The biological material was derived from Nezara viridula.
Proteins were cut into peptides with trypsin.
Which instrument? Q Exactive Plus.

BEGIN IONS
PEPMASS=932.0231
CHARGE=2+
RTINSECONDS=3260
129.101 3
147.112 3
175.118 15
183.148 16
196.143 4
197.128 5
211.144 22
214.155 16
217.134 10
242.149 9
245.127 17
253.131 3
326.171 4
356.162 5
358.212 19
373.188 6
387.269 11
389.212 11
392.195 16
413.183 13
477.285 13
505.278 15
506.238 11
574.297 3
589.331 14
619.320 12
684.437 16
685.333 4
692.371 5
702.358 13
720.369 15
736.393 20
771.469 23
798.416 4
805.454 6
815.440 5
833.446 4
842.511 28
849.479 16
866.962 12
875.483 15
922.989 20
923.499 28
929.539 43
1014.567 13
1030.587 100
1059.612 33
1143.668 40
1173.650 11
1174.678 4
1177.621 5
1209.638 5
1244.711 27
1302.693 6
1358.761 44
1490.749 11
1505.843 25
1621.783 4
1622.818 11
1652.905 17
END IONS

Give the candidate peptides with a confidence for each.
LPFFNTITSASPTVLVR
Certainty: 99%
Runners-up: nothing close

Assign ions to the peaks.
| m/z | ion |
|---|---|
| 175.118 | y1+ +R |
| 387.269 | y3+ +LV |
| 684.437 | y6+ +PTV |
| 771.469 | y7+ +S |
| 842.511 | y8+ +A |
| 929.539 | y9+ +S |
| 1030.587 | y10+ +T |
| 1143.668 | y11+ +I |
| 1244.711 | y12+ +T |
| 1358.761 | y13+ +N |
| 1505.843 | y14+ +F |
| 1652.905 | y15+ +F |
| 875.483 | y16++ +P |
| 211.144 | b2+ +LP |
| 358.212 | b3+ +F |
| 505.278 | b4+ +F |
| 619.320 | b5+ +N |
| 720.369 | b6+ +T |
| 833.446 | b7+ +I |
| 866.962 | y16-NH3++ |
| 702.358 | b6-H2O+ |
| 815.440 | b7-H2O+ |
| 183.148 | a2+ |
| 477.285 | a4+ |
| 692.371 | a6+ |
| 805.454 | a7+ |
| 923.499 | precursor-NH3++ |
| 217.134 | internal PF-CO |
| 245.127 | internal PF |
| 392.195 | internal PFF |
| 506.238 | internal PFFN |